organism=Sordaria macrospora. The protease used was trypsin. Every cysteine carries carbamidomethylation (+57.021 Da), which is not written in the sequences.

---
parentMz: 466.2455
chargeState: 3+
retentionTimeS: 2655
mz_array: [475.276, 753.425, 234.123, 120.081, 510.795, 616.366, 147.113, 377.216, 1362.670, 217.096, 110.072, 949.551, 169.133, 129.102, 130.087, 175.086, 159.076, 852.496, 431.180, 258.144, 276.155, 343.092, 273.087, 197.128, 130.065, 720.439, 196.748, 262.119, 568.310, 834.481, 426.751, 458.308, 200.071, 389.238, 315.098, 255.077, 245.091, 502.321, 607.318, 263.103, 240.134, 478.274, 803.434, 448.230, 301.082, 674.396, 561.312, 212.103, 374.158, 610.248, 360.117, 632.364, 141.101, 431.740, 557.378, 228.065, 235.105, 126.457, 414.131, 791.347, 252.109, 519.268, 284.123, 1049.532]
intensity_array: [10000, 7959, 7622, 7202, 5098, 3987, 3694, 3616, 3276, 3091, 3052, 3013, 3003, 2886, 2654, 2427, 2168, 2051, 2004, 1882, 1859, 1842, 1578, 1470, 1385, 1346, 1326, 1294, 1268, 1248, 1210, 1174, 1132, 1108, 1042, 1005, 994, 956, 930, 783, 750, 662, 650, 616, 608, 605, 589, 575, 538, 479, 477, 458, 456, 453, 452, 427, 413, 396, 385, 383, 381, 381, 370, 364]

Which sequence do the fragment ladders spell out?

Precursor neutral mass is 1395.715 Da (m/z 466.2455, charge state 3+).

y ions: C-terminus first, starting mass water plus a proton (19.018):
y1 147.113: +128.095 = K
y2 276.155: +129.042 = E
y3 389.238: +113.083 = L/I
y4 502.321: +113.083 = L/I
y5 616.366: +114.045 = N
y6 753.425: +137.059 = H
y7 852.496: +99.071 = V
y8 949.551: +97.055 = P
Delta mass, final y ion to intact peptide (MH+): 447.17 = an open gap

Putting the steps together: [gap 447.17]PVHNLLEK. This is not a full sequence. L stands for leucine or isoleucine, which have the same mass.

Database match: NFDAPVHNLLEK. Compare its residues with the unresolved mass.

447.17: NFDA, 447.175 by calculation
Peptide mass: 1395.715 Da (calculated).

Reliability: 99%
Peak annotations: 475.276 is y8++, 753.425 is y6, 234.123 is a2, 120.081 is F immonium, 510.795 is y9++, 616.366 is y5, 147.113 is y1, 377.216 is y6++, 110.072 is H immonium, 949.551 is y8, 169.133 is int PV-CO, 129.102 is y1-H2O, 130.087 is y1-NH3, 852.496 is y7, 258.144 is y2-H2O, 276.155 is y2, 197.128 is int PV, 262.119 is b2, 568.310 is y10++, 834.481 is y7-H2O, 426.751 is y7++, 389.238 is y3, 245.091 is b2-NH3, 502.321 is y4, 263.103 is int FD, 478.274 is int HNLL, 448.230 is int PVHN, 674.396 is int PVHNLL, 561.312 is int PVHNL, 360.117 is b3-NH3, 252.109 is int HN, 284.123 is int DAP